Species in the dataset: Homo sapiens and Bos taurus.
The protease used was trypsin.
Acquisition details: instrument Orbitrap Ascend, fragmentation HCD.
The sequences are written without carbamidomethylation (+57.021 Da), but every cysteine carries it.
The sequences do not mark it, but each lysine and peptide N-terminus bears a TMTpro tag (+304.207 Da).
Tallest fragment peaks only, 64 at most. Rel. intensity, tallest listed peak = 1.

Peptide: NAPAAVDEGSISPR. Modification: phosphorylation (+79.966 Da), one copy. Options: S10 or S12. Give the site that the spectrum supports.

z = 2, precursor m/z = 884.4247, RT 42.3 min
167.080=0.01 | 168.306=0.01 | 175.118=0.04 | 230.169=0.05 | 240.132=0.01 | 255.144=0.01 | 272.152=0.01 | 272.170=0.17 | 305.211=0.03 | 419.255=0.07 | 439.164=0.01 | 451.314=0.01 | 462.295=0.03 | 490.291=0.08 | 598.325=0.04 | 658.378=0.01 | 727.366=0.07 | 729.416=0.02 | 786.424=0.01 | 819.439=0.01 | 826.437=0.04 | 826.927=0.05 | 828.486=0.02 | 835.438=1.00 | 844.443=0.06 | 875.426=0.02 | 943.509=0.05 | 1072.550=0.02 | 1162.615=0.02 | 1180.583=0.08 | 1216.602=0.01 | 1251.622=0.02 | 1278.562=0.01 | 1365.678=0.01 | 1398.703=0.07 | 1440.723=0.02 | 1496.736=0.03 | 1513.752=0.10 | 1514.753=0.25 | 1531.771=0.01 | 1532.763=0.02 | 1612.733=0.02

It is on S12, making the peptide NAPAAVDEGSIS[+79.9663]PR. Fits S12, not S10: y3 at 439.164 and b10 at 1216.602.

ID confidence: secure
What each peak is: {"prec-H3PO4++": 835.438, "y2": 272.170, "b2": 490.291, "y12-H3PO4": 1180.583, "b12-H3PO4": 1398.703, "y7-H3PO4": 727.366, "b1": 419.255, "b7": 943.509, "y6-H3PO4": 598.325, "y1": 175.118, "cleaved tag": 305.211, "a2": 462.295, "prec-H2O++": 875.426, "y13-H3PO4": 1251.622, "b5": 729.416, "b8": 1072.550, "b6": 828.486, "b4": 658.378, "y2-NH3": 255.144, "internal APA": 240.132, "b10": 1216.602, "y3": 439.164, "y12": 1278.562}